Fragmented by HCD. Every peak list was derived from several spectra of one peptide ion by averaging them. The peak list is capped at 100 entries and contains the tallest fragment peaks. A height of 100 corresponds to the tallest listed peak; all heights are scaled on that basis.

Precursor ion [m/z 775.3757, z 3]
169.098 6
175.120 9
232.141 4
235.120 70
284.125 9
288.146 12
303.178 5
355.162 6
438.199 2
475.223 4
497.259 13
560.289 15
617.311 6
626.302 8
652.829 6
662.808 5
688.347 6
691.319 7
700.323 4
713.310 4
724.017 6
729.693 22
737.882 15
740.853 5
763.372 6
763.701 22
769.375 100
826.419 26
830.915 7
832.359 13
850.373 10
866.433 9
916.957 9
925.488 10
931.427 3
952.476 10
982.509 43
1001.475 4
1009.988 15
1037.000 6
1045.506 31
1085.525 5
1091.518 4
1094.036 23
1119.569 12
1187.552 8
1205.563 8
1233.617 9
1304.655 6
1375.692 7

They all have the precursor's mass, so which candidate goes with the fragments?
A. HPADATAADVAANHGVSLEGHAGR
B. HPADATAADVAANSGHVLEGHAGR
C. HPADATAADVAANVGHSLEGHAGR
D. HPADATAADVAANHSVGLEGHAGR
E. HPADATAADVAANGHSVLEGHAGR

The answer is HPADATAADVAANHGVSLEGHAGR, option A.

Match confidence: 99%
Fragment annotation: 769.375 [prec-18^3], 235.120 [b(2)], 982.509 [y(10)], 1045.506 [y(22)^2], 826.419 [y(8)], 1094.036 [y(23)^2], 729.693 [y(23)^3], 560.289 [y(11)^2], 1009.988 [y(21)^2], 737.882 [y(15)^2], 497.259 [y(5)], 832.359 [b(9)-18], 288.146 [b(3)-18], 1119.569 [y(11)], 925.488 [y(9)], 850.373 [b(9)], 952.476 [y(20)^2], 284.125 [int. PAD], 175.120 [y(1)], 916.957 [y(19)^2], 866.433 [y(18)^2], 1233.617 [y(12)], 1187.552 [b(13)-18], 1205.563 [b(13)], 626.302 [y(6)], 1375.692 [y(14)], 691.319 [b(15)-18^2], 830.915 [y(17)^2], 1304.655 [y(13)], 617.311 [y(12)^2], 1037.000 [y(22)-17^2], 688.347 [y(14)^2], 169.098 [int. PA], 355.162 [int. PADA], 652.829 [y(13)^2], 1085.525 [y(23)-17^2], 740.853 [b(16)-18^2], 662.808 [b(14)-18^2], 303.178 [y(3)], 232.141 [y(2)], 475.223 [b(10)^2], 1091.518 [b(12)], 700.323 [b(15)^2], 1001.475 [y(21)-17^2], 931.427 [b(10)-18]